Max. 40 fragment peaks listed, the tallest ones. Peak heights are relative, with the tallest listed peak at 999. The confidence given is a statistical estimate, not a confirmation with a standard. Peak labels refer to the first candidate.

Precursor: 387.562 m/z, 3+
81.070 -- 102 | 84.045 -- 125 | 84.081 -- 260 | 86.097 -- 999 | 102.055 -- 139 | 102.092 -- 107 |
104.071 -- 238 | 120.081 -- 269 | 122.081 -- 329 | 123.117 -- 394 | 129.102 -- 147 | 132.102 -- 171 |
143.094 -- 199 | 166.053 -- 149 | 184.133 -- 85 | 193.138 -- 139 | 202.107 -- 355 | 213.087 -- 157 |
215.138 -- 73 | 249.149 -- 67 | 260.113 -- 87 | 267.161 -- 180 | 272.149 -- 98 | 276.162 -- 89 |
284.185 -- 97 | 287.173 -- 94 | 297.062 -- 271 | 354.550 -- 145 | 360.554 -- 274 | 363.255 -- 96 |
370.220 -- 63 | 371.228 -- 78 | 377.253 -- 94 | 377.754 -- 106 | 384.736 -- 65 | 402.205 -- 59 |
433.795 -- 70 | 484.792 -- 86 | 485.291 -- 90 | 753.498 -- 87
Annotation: y1 +M(+15.99) (166.05), b6 (753.50), b6 2+ (377.25), b7 2+ +L (433.80), Imm-E-H2O (84.05), Imm-K-NH3 (84.08), Imm-L/I (86.10), Imm-E (102.06)
Top candidate: KERILILEM(+15.99) (90%)
Mods: oxidation on M9 | Molecular formula: C51H93N13O15S | Theoretical neutral mass: 1159.6635 Da | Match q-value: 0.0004 | Stretches of unproven order: K1-I6

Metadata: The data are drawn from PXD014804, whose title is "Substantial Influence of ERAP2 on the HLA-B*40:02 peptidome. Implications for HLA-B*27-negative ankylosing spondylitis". Material from Homo sapiens was analysed. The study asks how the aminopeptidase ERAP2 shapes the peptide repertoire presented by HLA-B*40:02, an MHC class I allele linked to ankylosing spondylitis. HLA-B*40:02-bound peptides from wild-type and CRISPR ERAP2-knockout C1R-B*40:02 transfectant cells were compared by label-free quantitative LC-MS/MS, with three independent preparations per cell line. Sample conditions: strain: HMy2.C1R transfected with HLA-B*40:02; material: B lymphoblastoid cells; extract: HLA class I-bound peptides (W6/32 immunoaffinity, acid elution). Proteolytic digestion was not part of the sample preparation. Setup: Q Exactive, HCD.